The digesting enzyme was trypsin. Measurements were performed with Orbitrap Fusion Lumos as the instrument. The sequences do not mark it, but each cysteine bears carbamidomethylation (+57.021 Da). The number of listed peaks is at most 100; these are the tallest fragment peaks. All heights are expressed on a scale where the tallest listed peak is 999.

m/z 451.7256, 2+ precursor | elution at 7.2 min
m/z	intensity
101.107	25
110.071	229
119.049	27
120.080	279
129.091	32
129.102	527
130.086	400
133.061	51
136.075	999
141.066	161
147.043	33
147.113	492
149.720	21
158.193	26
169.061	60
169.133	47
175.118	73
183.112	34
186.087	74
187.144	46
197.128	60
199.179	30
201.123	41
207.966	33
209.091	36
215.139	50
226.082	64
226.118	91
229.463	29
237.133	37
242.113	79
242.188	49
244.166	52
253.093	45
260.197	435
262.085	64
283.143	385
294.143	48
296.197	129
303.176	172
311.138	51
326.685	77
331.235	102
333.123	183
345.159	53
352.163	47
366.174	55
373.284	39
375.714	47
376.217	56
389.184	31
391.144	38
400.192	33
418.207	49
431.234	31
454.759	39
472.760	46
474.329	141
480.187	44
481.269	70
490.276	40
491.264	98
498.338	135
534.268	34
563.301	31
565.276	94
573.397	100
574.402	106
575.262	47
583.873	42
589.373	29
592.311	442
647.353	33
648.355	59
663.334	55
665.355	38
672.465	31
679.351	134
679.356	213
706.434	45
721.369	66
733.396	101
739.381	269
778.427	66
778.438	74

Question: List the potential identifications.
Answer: YFTCALK (99%)

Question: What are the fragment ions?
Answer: 101.107 immonium K, 120.080 immonium F, 129.102 y1-H2O, 130.086 y1-NH3, 136.075 immonium Y, 147.113 y1, 242.188 y2-H2O, 260.197 y2, 262.085 int(TC), 283.143 a2, 311.138 b2, 331.235 y3, 333.123 int(TCA), 345.159 int(CAL), 480.187 int(FTCA), 491.264 y4, 592.311 y5, 721.369 y6-H2O, 739.381 y6

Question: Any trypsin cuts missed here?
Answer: There are none.